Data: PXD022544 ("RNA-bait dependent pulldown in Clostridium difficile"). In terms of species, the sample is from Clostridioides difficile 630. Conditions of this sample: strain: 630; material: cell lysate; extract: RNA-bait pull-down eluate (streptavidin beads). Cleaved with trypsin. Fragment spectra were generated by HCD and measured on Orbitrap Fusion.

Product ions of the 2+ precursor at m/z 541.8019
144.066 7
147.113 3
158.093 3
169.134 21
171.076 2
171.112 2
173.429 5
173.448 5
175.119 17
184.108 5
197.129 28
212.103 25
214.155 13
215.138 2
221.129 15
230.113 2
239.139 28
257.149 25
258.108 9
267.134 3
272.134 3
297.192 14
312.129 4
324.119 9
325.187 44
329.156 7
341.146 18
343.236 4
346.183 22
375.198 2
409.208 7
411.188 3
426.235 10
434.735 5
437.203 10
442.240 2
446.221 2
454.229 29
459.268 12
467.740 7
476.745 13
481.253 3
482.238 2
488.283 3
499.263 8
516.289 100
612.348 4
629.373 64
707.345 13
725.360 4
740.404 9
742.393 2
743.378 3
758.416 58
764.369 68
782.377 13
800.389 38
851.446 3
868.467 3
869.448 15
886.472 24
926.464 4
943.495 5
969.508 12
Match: (+26.02)-LGQEIGLGNR
Assignment confidence: 0.90
Runners-up: n/a
Modified residues: an acetaldehyde adduct on the N-terminus
Calculated monoisotopic mass: 1081.5880 Da
Intensity explained: 59%
Protein: Pyruvate:ferredoxin oxidoreductase (pfo, Q183B6)
Residues: 547-556
Annotation: 516.289 -> y5 | 629.373 -> y6 | 758.416 -> y7 | 325.187 -> b3 | 454.229 -> b4 | 197.129 -> b2 | 886.472 -> y8 | 346.183 -> y3 | 169.134 -> a2 | 175.119 -> y1 | 869.448 -> y8-NH3 | 297.192 -> a3 | 459.268 -> y4 | 437.203 -> b4-NH3 | 426.235 -> a4 | 258.108 -> int. QE | 740.404 -> y7-H2O | 499.263 -> y5-NH3 | 329.156 -> y3-NH3 | 434.735 -> y8-H2O 2+ | 943.495 -> y9 | 612.348 -> y6-NH3 | 926.464 -> y9-NH3 | 158.093 -> y1-NH3 | 272.134 -> y2-NH3 | 868.467 -> y8-H2O | 442.240 -> y4-NH3 | 230.113 -> int. QE-CO | 171.112 -> int. IG